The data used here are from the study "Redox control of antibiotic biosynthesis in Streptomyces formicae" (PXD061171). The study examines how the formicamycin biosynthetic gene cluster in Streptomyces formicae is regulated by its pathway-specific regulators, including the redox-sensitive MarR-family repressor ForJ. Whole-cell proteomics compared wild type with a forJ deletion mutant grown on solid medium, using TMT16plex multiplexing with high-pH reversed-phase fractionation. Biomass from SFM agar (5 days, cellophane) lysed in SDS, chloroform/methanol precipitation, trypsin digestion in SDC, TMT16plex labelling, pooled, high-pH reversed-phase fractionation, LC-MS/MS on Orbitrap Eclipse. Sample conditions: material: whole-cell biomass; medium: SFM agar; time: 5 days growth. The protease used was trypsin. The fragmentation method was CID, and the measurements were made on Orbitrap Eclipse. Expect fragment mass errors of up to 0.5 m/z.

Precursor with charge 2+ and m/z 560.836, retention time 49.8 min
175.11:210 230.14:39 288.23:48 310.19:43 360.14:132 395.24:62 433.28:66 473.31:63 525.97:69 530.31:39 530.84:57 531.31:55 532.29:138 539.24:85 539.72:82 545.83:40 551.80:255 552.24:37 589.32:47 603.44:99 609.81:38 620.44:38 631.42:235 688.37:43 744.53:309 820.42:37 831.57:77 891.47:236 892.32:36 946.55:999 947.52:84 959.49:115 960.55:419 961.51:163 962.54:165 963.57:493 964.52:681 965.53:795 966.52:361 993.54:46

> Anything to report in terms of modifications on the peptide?
Yes. Mods: a TMTpro tag on the N-terminus.

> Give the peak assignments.
946.55 b7, 744.53 b5, 551.80 precursor-H2O++, 631.42 b4, 175.11 y1, 532.29 b3, 360.14 y3-NH3, 603.44 a4, 947.52 b7 iso1, 831.57 b6, 433.28 b2, 473.31 y4-NH3, 589.32 y5, 688.37 y6

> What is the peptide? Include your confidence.
[+304.2071]-GAVVISDR
Estimated confidence: 0.99
Could also be: none found

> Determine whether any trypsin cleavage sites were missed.
No missed sites.